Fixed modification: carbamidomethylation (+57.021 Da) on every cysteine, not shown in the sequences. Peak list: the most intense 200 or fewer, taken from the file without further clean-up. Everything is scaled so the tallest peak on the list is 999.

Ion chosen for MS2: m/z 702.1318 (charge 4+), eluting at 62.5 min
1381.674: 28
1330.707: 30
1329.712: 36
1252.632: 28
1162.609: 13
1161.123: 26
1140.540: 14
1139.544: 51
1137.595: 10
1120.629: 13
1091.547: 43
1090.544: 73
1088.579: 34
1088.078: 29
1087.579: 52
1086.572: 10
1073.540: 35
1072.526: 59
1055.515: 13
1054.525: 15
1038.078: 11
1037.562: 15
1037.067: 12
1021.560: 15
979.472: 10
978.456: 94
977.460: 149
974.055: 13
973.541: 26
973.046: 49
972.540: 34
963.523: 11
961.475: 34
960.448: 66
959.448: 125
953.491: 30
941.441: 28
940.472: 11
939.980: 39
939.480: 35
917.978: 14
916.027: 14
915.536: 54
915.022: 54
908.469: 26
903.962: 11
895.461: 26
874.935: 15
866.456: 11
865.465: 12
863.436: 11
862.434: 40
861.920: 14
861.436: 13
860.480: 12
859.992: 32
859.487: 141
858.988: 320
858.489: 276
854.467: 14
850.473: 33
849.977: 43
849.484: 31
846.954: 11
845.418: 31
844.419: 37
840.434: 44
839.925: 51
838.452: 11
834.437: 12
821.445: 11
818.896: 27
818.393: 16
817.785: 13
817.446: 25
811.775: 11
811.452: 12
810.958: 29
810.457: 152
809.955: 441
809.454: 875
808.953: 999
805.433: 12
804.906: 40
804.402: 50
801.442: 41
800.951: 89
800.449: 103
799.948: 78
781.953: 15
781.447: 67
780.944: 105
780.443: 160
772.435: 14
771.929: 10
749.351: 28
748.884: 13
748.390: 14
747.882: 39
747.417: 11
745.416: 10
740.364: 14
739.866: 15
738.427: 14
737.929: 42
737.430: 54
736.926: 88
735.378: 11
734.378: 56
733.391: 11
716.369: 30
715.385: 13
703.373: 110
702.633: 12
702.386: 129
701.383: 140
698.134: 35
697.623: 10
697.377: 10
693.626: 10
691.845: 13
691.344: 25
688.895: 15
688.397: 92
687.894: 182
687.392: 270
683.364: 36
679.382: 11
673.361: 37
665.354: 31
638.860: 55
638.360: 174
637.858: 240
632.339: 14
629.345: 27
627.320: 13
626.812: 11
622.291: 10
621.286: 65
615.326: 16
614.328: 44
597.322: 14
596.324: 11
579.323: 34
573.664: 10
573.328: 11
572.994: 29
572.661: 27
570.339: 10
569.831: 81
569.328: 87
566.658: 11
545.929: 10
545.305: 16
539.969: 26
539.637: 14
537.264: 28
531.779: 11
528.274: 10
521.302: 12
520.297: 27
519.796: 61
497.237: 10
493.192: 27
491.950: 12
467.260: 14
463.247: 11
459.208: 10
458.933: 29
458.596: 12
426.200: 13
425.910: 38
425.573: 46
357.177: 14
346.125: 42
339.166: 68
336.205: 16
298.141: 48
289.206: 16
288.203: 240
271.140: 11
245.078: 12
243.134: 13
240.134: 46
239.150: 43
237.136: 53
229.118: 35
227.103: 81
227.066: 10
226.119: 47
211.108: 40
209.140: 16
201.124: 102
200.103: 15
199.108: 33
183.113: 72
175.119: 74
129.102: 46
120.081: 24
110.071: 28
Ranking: {"EVQKFTEDLVGSVVHVLSHRQELR": "high"}
Chemical formula: C123H201N37O38
Precursor mass error: +1.7 ppm
Bond coverage: 19 of 23
Residues whose order the peaks leave open: E1-V2, S18-R20, Q21-E22
Peak assignments: 110.071 (imm H), 120.081 (imm F), 175.119 (y1+), 201.124 (a2+), 209.140 (internal VH-CO), 211.108 (b2-H2O+), 227.066 (internal ED-H2O), 229.118 (b2+), 237.136 (internal VH), 243.134 (internal EL), 245.078 (internal ED), 288.203 (y2+), 289.206 (y2+ isotope), 336.205 (internal VVH), 339.166 (b3-H2O+), 346.125 (internal TED), 357.177 (b3+), 425.573 (y10+++), 425.910 (y10+++ isotope), 458.596 (y11+++), 459.208 (internal TEDL), 463.247 (y7++), 467.260 (b4-H2O+), 493.192 (internal FTED), 519.796 (y8++), 520.297 (y8++ isotope), 528.274 (y4-NH3+), 537.264 (b9-NH3++), 539.637 (y14+++), 539.969 (y14+++ isotope), 545.305 (y4+), 569.328 (y9++), 569.831 (y9++ isotope), 572.661 (y15+++), 572.994 (y15+++ isotope), 573.328 (y15+++ 2nd isotope), 573.664 (y15+++ 3rd isotope), 614.328 (b5-H2O+), 615.326 (b5-H2O+ isotope), 629.345 (y10-NH3++), 632.339 (b5+), 637.858 (y10++), 638.360 (y10++ isotope), 638.860 (y10++ 2nd isotope), 687.392 (y11++), 687.894 (y11++ isotope), 688.397 (y11++ 2nd isotope), 688.895 (y11++ 3rd isotope), 697.623 (prec-H2O++++), 715.385 (b6-H2O+), 716.369 (b6-NH3+), 733.391 (b6+), 736.926 (y12++), 737.430 (y12++ isotope), 737.929 (y12++ 2nd isotope), 738.427 (y12++ 3rd isotope), 771.929 (y13-NH3++), 772.435 (y13-NH3++ isotope), 780.443 (y13++), 780.944 (y13++ isotope), 781.447 (y13++ 2nd isotope), 781.953 (y13++ 3rd isotope), 799.948 (y14-H2O++), 800.449 (y14-H2O++ isotope), 800.951 (y14-H2O++ 2nd isotope), 808.953 (y14++), 809.454 (y14++ isotope), 809.955 (y14++ 2nd isotope), 810.457 (y14++ 3rd isotope), 821.445 (y6-NH3+), 834.437 (a7+), 844.419 (b7-H2O+), 845.418 (b7-H2O+ isotope), 849.484 (y15-H2O++), 849.977 (y15-NH3++), 850.473 (y15-NH3++ isotope), 858.489 (y15++), 858.988 (y15++ isotope), 859.487 (y15++ 2nd isotope), 859.992 (y15++ 3rd isotope), 862.434 (b7+), 863.436 (b7+ isotope), 908.469 (y7-NH3+), 915.022 (y16++), 959.448 (b8-H2O+), 960.448 (b8-H2O+ isotope), 972.540 (y17++), 973.046 (y17++ isotope), 973.541 (y17++ 2nd isotope), 977.460 (b8+), 978.456 (b8+ isotope), 1021.560 (y8-NH3+), 1037.067 (y18++), 1037.562 (y18++ isotope), 1072.526 (b9-H2O+), 1087.579 (y19++), 1088.078 (y19++ isotope), 1088.579 (y19++ 2nd isotope), 1090.544 (b9+), 1091.547 (b9+ isotope), 1120.629 (y9-NH3+), 1161.123 (y20++)

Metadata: The sample is from Homo sapiens. The proteins underwent trypsin digestion. Ions fragmented via HCD.